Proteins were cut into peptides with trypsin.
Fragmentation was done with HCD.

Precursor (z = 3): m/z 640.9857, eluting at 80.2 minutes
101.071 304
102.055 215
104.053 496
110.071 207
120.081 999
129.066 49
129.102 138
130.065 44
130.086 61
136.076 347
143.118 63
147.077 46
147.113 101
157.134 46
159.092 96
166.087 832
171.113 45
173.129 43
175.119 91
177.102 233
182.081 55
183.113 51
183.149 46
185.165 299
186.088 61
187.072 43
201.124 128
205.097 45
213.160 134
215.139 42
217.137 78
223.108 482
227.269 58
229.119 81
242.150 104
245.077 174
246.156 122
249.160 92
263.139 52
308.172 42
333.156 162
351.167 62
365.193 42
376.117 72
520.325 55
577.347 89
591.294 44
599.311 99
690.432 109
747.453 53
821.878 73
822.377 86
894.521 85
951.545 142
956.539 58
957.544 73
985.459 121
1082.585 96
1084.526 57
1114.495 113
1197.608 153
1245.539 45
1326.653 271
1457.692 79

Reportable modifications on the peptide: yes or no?
No reportable modification.

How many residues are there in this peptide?
Peptide length = 18 residues.

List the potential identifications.
1. IVGIHGIGFGMDEMLQGF, high, 99%

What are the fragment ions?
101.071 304 Imm-Q
102.055 215 Imm-E
104.053 496 Imm-M
110.071 207 Imm-H
120.081 999 Imm-F
129.066 49 n/a
129.102 138 n/a
130.065 44 n/a
130.086 61 n/a
136.076 347 n/a
143.118 63 GI-CO internal
147.077 46 n/a
147.113 101 n/a
157.134 46 n/a
159.092 96 n/a
166.087 832 y1
171.113 45 GI internal
173.129 43 n/a
175.119 91 n/a
177.102 233 n/a
182.081 55 n/a
183.113 51 n/a
183.149 46 n/a
185.165 299 a2
186.088 61 QG internal
187.072 43 n/a
201.124 128 n/a
205.097 45 y2-H2O
213.160 134 b2
215.139 42 n/a
217.137 78 n/a
223.108 482 y2
227.269 58 n/a
229.119 81 n/a
242.150 104 LQ internal
245.077 174 DE internal
246.156 122 n/a
249.160 92 n/a
263.139 52 n/a
308.172 42 GIH internal
333.156 162 y3-H2O
351.167 62 y3
365.193 42 GIHG internal
376.117 72 MDE internal
520.325 55 b5
577.347 89 b6
591.294 44 n/a
599.311 99 b12++
690.432 109 b7
747.453 53 b8
821.878 73 n/a
822.377 86 n/a
894.521 85 b9
951.545 142 b10
956.539 58 n/a
957.544 73 n/a
985.459 121 n/a
1082.585 96 b11
1084.526 57 n/a
1114.495 113 n/a
1197.608 153 b12
1245.539 45 n/a
1326.653 271 b13
1457.692 79 b14

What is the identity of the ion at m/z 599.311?
The peak at m/z 599.311 is assigned to b12++, which represents the first 12 residues (IVGIHGIGFGMD), charge 2+.

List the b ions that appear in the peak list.
b2, b5, b6, b7, b8, b9, b10, b11, b12, b13 and b14.

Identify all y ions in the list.
y1, y2 and y3.

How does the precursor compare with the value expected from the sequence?
The expected m/z is 640.9831, making the error +4.1 ppm.